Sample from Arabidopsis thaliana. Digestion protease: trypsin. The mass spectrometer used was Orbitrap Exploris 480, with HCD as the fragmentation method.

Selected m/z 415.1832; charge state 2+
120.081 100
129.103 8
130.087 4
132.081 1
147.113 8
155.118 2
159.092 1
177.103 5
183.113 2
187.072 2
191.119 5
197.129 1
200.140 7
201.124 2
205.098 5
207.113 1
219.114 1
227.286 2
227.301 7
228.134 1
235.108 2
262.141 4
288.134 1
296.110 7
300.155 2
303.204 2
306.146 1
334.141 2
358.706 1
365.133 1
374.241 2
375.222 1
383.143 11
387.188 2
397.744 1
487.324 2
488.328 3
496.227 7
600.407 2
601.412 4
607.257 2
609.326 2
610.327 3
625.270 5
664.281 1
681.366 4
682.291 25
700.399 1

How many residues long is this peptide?
7 residues long.

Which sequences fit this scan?
FGEISC[+45.9877]K [very strong]

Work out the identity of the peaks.
imm. F 120.08, y6 682.29, y3 383.14, y1 147.11, y1-H2O 129.10, y4 496.23, y2 296.11, a2 177.10, b2 205.10, y5 625.27, y1-NH3 130.09, GE internal 187.07, GEI internal 300.16, b3 334.14, GEIS internal 387.19, IS internal 201.12, IS-H2O internal 183.11, y5-H2O 607.26, y6-H2O 664.28, a3 306.15, y3-H2O 365.13

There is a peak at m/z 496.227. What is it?
The identity of the m/z 496.227 peak is y4: the last 4 residues (ISCK), charge 1+.

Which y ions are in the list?
y1, y2, y3, y4, y5 and y6.

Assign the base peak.
The identity of the m/z 120.081 peak is imm. F: the immonium ion of phenylalanine.